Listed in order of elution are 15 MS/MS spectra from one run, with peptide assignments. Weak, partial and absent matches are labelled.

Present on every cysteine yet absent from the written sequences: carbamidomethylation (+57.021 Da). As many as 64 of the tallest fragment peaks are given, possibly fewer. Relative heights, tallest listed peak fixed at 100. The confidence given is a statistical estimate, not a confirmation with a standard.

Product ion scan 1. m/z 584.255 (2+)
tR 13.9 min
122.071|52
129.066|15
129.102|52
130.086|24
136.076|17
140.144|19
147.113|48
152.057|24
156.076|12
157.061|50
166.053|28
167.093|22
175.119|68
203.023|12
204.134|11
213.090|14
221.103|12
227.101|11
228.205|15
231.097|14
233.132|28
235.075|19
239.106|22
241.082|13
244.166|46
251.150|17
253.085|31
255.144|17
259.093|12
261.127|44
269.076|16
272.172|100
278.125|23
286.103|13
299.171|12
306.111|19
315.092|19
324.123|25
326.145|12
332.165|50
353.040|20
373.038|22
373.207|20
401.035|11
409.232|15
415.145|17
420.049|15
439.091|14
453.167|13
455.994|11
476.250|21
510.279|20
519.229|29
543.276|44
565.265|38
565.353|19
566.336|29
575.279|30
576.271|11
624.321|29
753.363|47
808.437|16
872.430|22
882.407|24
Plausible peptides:
1. (ac)-NEEENTHPR - 90%
Fragment annotation:
272.172 y2+
175.119 y1+
157.061 b1+
753.363 y6+
624.321 y5+
882.407 y7+
510.279 y4+
255.144 y2-NH3+
415.145 b3+
269.076 b2-NH3+
129.066 a1+
409.232 y3+
286.103 b2+

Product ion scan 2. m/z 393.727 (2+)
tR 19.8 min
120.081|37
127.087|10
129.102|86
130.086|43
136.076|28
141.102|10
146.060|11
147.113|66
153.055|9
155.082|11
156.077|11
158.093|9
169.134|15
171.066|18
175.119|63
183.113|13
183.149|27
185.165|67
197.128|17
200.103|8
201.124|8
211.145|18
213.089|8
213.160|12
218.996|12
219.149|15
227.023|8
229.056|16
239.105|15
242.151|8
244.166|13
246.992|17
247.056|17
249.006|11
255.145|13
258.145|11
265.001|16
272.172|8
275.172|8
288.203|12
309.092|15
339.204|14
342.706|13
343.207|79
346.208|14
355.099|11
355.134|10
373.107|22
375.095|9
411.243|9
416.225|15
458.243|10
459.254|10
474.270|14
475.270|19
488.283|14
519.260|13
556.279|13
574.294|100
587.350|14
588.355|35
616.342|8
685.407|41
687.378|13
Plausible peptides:
1. (ac)-KAAGAGAAK - 35%
2. another sequence or form - 65%
Fragment annotation:
129.102 y1-H2O+
147.113 y1+
130.086 y1-NH3+
346.208 y4+
474.270 y6+
616.342 y8+
201.124 y2-NH3+
242.151 b2+

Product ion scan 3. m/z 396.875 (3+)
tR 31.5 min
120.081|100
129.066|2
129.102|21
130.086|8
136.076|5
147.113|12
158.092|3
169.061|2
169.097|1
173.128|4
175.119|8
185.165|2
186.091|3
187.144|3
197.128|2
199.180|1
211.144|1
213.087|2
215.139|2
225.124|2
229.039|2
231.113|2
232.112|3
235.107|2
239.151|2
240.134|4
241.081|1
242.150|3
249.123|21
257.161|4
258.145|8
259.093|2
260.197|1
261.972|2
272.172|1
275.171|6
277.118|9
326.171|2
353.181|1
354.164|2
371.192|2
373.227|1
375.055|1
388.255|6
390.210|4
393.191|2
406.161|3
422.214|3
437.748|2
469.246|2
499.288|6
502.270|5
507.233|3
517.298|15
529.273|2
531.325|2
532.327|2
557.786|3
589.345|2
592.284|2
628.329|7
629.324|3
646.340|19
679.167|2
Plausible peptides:
1. GQEERPFVAR - 85%
2. another sequence or form - 15%
Fragment annotation:
120.081 F immonium
175.119 y1+
502.270 y8++
557.786 y9-NH3++
158.092 a2+
589.345 y5+
169.061 b2-NH3+
437.748 y7++
373.227 y6++

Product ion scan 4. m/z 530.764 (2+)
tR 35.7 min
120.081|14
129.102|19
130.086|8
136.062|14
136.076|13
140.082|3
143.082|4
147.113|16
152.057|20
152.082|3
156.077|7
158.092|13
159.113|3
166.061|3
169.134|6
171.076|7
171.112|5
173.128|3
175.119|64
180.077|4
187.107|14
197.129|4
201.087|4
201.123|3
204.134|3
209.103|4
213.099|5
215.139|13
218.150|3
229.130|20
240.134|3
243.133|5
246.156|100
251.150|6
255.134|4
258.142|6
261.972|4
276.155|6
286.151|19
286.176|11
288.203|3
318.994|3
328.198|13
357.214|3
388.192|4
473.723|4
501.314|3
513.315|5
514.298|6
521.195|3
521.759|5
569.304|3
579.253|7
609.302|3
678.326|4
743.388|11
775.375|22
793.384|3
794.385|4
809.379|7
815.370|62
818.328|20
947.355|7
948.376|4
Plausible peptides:
1. (ac)-SRPVSMDAR - 80%
2. another sequence or form - 20%
Fragment annotation:
246.156 y2+
175.119 y1+
815.370 b7+
775.375 y7+
229.130 y2-NH3+
286.151 b2+
187.107 int(VS)
158.092 y1-NH3+
579.253 y5+
169.134 int(PV-CO)
521.759 prec-H2O++
678.326 y6+
388.192 y7++
197.129 int(PV)
159.113 int(VS-CO)
569.304 b5+

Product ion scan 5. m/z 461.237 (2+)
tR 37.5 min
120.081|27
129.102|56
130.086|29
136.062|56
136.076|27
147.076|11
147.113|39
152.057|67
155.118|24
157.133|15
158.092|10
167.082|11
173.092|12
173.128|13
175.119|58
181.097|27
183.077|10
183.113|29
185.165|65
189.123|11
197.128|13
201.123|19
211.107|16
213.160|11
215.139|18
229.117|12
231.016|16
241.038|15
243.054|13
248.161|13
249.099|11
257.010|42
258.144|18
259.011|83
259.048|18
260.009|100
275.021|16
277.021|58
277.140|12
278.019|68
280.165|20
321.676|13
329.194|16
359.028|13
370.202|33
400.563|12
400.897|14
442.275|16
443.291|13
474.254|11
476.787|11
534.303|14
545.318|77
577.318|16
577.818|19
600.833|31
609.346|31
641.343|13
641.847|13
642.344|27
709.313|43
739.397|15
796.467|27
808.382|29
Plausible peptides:
1. IVEDW(kyn)QK - 40%
2. another sequence or form - 60%
Fragment annotation:
185.165 a2+
129.102 y1-H2O+
709.313 y5+
147.113 y1+
130.086 y1-NH3+
808.382 y6+
258.144 y2-NH3+
213.160 b2+

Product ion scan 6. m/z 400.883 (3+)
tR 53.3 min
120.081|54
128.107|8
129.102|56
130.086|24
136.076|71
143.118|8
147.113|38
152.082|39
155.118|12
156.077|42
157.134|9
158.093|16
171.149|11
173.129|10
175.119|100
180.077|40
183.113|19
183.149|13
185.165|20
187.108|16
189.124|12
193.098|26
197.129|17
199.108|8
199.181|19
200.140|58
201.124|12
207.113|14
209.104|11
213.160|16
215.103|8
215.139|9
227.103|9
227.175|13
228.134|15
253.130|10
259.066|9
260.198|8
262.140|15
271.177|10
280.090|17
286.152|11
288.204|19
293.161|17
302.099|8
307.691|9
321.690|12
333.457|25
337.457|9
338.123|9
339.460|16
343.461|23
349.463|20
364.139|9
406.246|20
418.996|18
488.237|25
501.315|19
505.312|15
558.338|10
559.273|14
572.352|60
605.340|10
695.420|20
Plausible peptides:
1. (ac)-HLLVHAPEDK - 85%
2. another sequence or form - 15%
Fragment annotation:
129.102 y1-H2O+
180.077 b1+
152.082 a1+
147.113 y1+
488.237 y4+
130.086 y1-NH3+
406.246 b3+
293.161 b2+
262.140 y2+
505.312 b4+
559.273 y5+
321.690 b5++

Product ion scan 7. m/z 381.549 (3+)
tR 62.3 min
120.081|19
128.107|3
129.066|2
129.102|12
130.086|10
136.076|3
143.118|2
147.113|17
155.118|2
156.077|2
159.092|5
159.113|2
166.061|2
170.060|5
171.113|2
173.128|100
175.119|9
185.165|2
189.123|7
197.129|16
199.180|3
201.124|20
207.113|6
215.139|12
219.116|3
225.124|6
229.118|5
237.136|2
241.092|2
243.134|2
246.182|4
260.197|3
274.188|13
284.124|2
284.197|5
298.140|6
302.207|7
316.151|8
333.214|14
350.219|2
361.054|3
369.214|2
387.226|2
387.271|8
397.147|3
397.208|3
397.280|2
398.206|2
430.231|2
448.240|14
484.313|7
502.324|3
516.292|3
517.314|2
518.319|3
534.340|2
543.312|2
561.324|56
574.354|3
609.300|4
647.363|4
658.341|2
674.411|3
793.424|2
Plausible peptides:
1. LVHSGDFLVR - 80%
2. another sequence or form - 20%
Fragment annotation:
120.081 F immonium
274.188 y2+
175.119 y1+
387.271 y3+
609.300 b6+
185.165 a2+
793.424 y7+
350.219 b3+
534.340 y4+
517.314 y4-NH3+

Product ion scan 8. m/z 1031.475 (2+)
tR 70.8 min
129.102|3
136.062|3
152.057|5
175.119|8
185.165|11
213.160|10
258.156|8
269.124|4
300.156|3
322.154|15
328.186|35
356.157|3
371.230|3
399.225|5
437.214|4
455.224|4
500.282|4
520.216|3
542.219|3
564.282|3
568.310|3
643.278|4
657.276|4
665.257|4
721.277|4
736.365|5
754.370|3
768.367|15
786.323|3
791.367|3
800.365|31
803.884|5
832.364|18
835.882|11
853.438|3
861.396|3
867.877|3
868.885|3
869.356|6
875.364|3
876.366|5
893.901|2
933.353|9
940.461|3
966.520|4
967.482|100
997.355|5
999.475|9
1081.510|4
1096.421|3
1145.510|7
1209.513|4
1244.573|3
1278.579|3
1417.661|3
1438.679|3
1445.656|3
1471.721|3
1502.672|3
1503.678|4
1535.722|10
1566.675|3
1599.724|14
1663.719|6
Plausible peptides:
1. VLDAPGGGSVLVM(ox)EHM(diox)DMR - 45%
2. VLDAPGGGSVLVM(ox)EHMDM(diox)R - 40%
3. another sequence or form - 15%
The fragments leave the site open.
Fragment annotation (best match):
328.186 b3+
800.365 y15-CH4SO++
832.364 y15++
1599.724 y15-CH4SO+
185.165 a2+
835.882 y16-CH4SO++
213.160 b2+
933.353 y7-CH4SO+
999.475 prec-CH4SO++
175.119 y1+
1145.510 y9-CH4SO+
1663.719 y15+
736.365 b9-H2O+
997.355 y7+
399.225 b4+
1503.678 y14-CH4SO+ isotope
721.277 y5+
455.224 int(PGGGSV)
269.124 int(PGGG)
1209.513 y9+
966.520 b11+
371.230 a4+
356.157 int(PGGGS)
1502.672 y14-CH4SO+
1096.421 y8+
1244.573 y10-CH4SO+
300.156 int(LDA)
754.370 b9+
1566.675 y14+
853.438 b10+
867.877 y16++
1445.656 y13-CH4SO+

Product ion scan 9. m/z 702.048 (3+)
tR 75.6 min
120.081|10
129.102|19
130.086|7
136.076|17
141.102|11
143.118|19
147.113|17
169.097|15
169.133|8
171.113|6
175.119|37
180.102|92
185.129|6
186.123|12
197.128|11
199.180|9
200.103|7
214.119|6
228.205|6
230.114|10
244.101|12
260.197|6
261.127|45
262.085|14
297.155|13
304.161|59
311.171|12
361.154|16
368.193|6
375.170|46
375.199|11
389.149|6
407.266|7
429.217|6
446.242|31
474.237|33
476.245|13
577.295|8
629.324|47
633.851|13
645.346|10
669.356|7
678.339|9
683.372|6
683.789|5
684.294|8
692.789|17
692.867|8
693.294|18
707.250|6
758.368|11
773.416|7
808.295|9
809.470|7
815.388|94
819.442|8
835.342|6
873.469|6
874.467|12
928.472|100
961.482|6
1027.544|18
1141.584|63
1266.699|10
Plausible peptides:
1. GLPAQAQATPQHQQQLFLK - 90%
Fragment annotation:
143.118 a2+
129.102 y1-H2O+
147.113 y1+
633.851 y10++
874.467 y15-H2O++
645.346 y17+++
1266.699 y10+
120.081 F immonium
819.442 y14++
130.086 y1-NH3+
407.266 y3+
260.197 y2+
171.113 b2+

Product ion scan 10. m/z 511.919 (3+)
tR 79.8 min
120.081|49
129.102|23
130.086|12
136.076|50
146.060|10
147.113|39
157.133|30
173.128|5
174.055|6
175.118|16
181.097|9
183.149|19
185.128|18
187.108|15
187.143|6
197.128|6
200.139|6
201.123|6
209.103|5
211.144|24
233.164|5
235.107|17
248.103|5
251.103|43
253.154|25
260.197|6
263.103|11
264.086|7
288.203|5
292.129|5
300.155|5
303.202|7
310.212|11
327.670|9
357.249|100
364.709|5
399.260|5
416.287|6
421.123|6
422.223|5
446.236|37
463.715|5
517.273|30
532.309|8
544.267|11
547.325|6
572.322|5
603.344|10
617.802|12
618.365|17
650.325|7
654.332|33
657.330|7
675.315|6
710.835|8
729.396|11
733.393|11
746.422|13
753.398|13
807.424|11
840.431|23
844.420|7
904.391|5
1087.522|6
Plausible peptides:
1. IADFGW(kyn)SVHAPSSR - 85%
2. another sequence or form - 15%
Fragment annotation:
120.081 F immonium
446.236 y4+
654.332 y6+
157.133 a2+
517.273 y5+
840.431 y8+
185.128 b2+
175.118 y1+
753.398 y7+
617.802 y11++
544.267 y10++
327.670 y6++
710.835 y13++
1087.522 y10+
675.315 y12++
300.155 b3+

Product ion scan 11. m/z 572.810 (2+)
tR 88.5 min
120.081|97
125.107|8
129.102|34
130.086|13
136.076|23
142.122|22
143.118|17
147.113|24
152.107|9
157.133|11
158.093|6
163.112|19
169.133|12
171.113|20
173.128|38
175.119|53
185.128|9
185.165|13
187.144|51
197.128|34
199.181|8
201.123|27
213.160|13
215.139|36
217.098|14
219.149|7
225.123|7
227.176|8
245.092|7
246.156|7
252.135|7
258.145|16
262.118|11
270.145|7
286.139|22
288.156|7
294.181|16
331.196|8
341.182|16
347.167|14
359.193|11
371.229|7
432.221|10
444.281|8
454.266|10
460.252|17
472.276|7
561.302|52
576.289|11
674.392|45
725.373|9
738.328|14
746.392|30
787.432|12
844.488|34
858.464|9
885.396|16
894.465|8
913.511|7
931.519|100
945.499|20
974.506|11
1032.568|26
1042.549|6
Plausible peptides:
1. VADIGLAAW(ox)GR - 35%
2. another sequence or form - 65%
Fragment annotation:
175.119 y1+
746.392 y7+
286.139 b3+
171.113 b2+
143.118 a2+
258.145 a3+
576.289 y5+
974.506 y9+
158.093 y1-NH3+

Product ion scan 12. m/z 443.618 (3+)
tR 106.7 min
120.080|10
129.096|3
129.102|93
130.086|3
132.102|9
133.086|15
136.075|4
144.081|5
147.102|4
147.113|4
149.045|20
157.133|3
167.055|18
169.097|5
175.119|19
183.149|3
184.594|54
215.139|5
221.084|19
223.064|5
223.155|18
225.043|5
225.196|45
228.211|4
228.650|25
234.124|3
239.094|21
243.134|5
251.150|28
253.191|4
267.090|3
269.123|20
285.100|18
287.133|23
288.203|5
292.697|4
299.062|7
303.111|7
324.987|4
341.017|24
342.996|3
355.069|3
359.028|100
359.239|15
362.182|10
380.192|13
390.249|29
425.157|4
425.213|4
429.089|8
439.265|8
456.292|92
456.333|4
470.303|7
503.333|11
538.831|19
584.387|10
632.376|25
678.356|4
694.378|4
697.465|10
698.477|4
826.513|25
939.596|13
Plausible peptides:
1. (+26)-LIHLEIKPAIR - 85%
2. another sequence or form - 15%
Fragment annotation:
456.292 y4+
225.196 a2+
390.249 b3+
826.513 y7+
632.376 b5+
228.650 y4++
538.831 y9++
175.119 y1+
359.239 y3+
380.192 int(HLE)
939.596 y8+
503.333 b4+
584.387 y5+
697.465 y6+
362.182 int(HLE-H2O)
439.265 y4-NH3+
470.303 y8++
288.203 y2+
292.697 y5++
253.191 b2+

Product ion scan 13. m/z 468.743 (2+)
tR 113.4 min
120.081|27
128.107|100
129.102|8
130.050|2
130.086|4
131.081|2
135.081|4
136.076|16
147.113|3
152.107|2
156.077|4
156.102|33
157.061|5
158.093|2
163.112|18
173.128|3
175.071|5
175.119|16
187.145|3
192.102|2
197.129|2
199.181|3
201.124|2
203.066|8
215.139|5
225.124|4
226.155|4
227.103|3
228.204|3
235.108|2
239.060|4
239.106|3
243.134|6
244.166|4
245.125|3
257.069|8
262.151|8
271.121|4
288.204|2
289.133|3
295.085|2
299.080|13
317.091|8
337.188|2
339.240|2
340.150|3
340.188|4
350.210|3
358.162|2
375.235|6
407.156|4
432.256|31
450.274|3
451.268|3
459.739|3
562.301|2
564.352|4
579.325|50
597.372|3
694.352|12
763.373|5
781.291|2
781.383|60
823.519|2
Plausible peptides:
1. (ac)-ISDFGLSR - 90%
Fragment annotation:
128.107 a1+
781.383 y7+
579.325 y5+
156.102 b1+
432.256 y4+
120.081 F immonium
175.119 y1+
694.352 y6+
203.066 int(SD)
262.151 y2+
375.235 y3+
243.134 b2+
175.071 int(SD-CO)
215.139 a2+
763.373 y7-H2O+
407.156 int(SDFG)
225.124 b2-H2O+
245.125 y2-NH3+
340.150 b3-H2O+
173.128 int(LS-CO)
459.739 prec-H2O++
201.124 int(LS)
562.301 y5-NH3+
158.093 y1-NH3+
358.162 b3+

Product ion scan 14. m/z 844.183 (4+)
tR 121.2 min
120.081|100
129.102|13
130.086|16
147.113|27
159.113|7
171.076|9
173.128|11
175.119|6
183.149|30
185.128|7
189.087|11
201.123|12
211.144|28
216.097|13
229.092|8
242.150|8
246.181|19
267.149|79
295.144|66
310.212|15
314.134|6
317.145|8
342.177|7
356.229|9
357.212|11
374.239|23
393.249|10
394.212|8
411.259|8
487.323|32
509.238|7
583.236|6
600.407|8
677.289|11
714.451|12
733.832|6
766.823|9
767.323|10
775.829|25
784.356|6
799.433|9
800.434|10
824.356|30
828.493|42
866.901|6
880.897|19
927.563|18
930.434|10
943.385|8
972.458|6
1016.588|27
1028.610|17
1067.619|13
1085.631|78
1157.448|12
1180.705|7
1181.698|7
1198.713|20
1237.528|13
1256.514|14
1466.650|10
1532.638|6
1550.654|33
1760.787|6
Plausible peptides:
1. FFVDGQW(kyn)THDPSEPIVTSQLGTVNNIIQVK - 85%
2. another sequence or form - 15%
Fragment annotation:
120.081 F immonium
267.149 a2+
1085.631 y10+
295.144 b2+
828.493 y7+
1550.654 b13+
487.323 y4+
183.149 int(PI-CO)
824.356 b14++
211.144 int(PI)
147.113 y1+
775.829 b13++
374.239 y3+
1198.713 y11+
246.181 y2+
880.897 b15++
927.563 y8+
1028.610 y9+
130.086 y1-NH3+
310.212 int(PIV)
216.097 int(SQ)
1237.528 b10+
1067.619 y10-H2O+
129.102 y1-H2O+
201.123 int(VT)
714.451 y6+
189.087 int(TS)
173.128 int(VT-CO)
677.289 b6-NH3+
357.212 y3-NH3+
930.434 b16++
767.323 b13-NH3++
356.229 y3-H2O+
171.076 int(TS-H2O)
766.823 b13-H2O++
394.212 b3+
600.407 y5+
242.150 int(QL)
317.145 int(TSQ)
411.259 int(PIVT)
229.092 int(NN)
342.177 int(NNI)
1181.698 y11-NH3+
1180.705 y11-H2O+
509.238 b4+
1532.638 b13-H2O+
1760.787 b15+
314.134 int(PSE)

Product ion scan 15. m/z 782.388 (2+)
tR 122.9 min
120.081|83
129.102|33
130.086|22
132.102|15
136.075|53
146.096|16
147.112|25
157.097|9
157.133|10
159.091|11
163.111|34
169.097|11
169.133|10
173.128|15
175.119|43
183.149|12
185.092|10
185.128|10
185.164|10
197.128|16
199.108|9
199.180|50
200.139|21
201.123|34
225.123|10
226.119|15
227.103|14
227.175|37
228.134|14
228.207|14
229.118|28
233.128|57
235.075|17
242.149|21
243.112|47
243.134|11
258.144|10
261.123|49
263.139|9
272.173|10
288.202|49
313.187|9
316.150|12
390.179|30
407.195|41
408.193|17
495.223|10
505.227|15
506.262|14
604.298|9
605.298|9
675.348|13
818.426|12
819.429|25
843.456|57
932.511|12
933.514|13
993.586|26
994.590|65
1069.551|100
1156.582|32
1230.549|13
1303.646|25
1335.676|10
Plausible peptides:
1. (+26)-FSFSPEPTLEDIR - 80%
2. another sequence or form - 20%
Fragment annotation:
1069.551 y9+
120.081 F immonium
843.456 y7+
233.128 a2+
261.123 b2+
288.202 y2+
243.112 b2-H2O+
175.119 y1+
1156.582 y10+
390.179 b3-H2O+
1303.646 y11+
408.193 b3+
146.096 a1+
495.223 b4+

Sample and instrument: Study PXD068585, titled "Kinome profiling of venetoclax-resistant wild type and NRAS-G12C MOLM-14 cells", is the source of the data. Sample organism: Homo sapiens. Sample details: strain: MOLM-14; material: cells; genotype: NRAS G12C; extract: multiplexed kinase inhibitor bead enrichment. The digest was prepared with trypsin. MS2 spectra: HCD, acquired on Q Exactive HF.